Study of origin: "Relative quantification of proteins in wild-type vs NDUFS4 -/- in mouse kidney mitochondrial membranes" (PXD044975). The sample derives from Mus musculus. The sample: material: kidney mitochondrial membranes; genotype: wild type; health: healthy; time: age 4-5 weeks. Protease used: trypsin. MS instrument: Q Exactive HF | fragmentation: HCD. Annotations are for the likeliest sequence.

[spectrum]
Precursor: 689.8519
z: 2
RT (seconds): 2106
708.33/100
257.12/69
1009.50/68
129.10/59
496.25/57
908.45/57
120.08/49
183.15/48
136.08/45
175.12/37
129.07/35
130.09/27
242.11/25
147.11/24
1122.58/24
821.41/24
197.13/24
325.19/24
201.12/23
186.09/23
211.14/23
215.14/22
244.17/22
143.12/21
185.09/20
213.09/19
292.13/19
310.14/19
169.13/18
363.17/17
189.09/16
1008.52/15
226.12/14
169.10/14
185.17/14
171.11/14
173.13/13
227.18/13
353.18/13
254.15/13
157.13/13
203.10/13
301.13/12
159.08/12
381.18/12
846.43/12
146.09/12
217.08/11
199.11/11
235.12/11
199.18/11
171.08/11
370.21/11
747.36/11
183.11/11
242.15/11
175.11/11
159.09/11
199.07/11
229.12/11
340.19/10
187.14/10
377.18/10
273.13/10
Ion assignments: 708.33 is y6+, 257.12 is b3+, 1009.50 is y9+, 496.25 is y4+, 908.45 is y8+, 136.08 is immonium Y, 175.12 is y1+, 129.07 is b2+, 1122.58 is y10+, 821.41 is y7+, 353.18 is b4-NH3+, 370.21 is b4+
Top hit: AGQLTSLPDYASR
Conf.: 0.99
Close rivals: -
PTMs: none
Chemical formula: C59H95N17O21
Error: +0.3 ppm
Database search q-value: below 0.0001
Precursor neutral mass: 1377.689 Da
Termini: one end was not made by the enzyme